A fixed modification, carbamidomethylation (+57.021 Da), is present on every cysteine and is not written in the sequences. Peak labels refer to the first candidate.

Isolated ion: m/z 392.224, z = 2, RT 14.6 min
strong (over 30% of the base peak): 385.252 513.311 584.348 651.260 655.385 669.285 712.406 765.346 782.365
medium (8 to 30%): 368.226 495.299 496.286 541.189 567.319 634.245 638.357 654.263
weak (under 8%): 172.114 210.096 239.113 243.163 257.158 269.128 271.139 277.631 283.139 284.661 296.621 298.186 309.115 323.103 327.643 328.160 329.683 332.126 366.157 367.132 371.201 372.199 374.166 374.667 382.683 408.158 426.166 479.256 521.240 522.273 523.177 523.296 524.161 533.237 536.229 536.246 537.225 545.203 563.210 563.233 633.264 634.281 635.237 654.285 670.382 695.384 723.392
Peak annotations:
385.252 y3
513.311 y4
257.158 y4 2+
584.348 y5
655.385 y6
712.406 y7
271.139 b4
368.226 y3-NH3
495.299 y4-H2O
496.286 y4-NH3
567.319 y5-NH3
638.357 y6-NH3
695.384 y7-NH3
328.160 internal-GAAQ
Possible identities:
- AGAAQPLR, secure, 99%
PTMs: none
Formula: C33H58N12O10
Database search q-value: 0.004
Species: Mus musculus
Order not fixed by the main ion series: P6-R8

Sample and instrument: The biological source of the sample is Mus musculus. The study builds a transgenic mouse model expressing a human amyloidogenic immunoglobulin light chain that develops cardiac AL amyloidosis after seeding. Amyloid fibrils were purified from the heart of an affected transgenic mouse and their protein content identified by mass spectrometry. Heart amyloid fibrils purified by homogenization, collagenase/DNase digestion and water extraction; urea denaturation, FASP trypsin digestion; 250 ng peptides on nanoElute2 PepSep C18, 30 min gradient, timsTOF Pro 2 DDA-PASEF. Recorded for this sample: health: AL amyloidosis; material: heart; extract: purified amyloid fibrils. The proteins were cleaved with trypsin. The mass spectrometer used for acquisition was timsTOF Pro 2.